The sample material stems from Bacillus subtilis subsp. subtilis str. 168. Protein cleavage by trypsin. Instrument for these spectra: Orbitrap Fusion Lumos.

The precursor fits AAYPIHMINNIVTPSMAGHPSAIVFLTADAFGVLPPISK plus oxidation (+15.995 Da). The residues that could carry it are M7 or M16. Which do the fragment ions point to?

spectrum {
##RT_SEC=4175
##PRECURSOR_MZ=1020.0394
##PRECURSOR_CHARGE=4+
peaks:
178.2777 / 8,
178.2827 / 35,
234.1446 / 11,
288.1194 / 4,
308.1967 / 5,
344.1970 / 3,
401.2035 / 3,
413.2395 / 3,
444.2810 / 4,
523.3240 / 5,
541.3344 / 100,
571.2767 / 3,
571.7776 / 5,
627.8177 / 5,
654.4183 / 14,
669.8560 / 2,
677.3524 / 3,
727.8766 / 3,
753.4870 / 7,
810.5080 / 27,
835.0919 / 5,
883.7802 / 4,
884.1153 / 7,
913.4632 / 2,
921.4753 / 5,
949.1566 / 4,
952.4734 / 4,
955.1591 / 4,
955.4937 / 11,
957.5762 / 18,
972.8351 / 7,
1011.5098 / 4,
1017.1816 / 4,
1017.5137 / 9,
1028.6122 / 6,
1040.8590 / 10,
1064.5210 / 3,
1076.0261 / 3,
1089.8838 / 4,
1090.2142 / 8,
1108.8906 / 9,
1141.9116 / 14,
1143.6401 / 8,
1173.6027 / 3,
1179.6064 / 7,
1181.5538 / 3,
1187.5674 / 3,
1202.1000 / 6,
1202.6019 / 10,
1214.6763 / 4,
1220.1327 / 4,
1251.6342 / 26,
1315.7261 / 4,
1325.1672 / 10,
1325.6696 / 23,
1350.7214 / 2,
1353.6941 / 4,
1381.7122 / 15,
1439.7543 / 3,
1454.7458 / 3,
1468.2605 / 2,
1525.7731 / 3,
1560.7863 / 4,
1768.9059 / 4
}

Fits M7, not M16: b11++ at 627.8177, b13++ at 727.8766 and b12 at 1353.6941. The answer is M7, corresponding to AAYPIHM[+15.9949]INNIVTPSMAGHPSAIVFLTADAFGVLPPISK.

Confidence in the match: 99%
Annotated peaks: 234.1446 is y2; 288.1194 is TAD internal; 308.1967 is LPP internal; 401.2035 is LTAD internal; 444.2810 is y4; 523.3240 is y5-H2O; 541.3344 is y5; 571.2767 is b10++; 627.8177 is b11++; 654.4183 is y6; 677.3524 is b12++; 727.8766 is b13++; 753.4870 is y7; 810.5080 is y8; 883.7802 is b25+++; 884.1153 is b25+++ M+1; 913.4632 is b8; 921.4753 is b26+++; 955.1591 is b27+++; 955.4937 is b27+++ M+1; 957.5762 is y9; 1017.1816 is b29+++; 1017.5137 is b29+++ M+1; 1028.6122 is y10; 1040.8590 is b30+++; 1089.8838 is b31+++; 1090.2142 is b31+++ M+1; 1108.8906 is b32+++; 1141.9116 is b33+++; 1143.6401 is y11; 1179.6064 is b34+++; 1202.1000 is b23++; 1202.6019 is b23++ M+1; 1214.6763 is y12; 1251.6342 is b24++; 1315.7261 is y13; 1325.1672 is b25++; 1325.6696 is b25++ M+1; 1353.6941 is b12; 1381.7122 is b26++; 1454.7458 is b13; 1560.7863 is b30++; 1768.9059 is b34++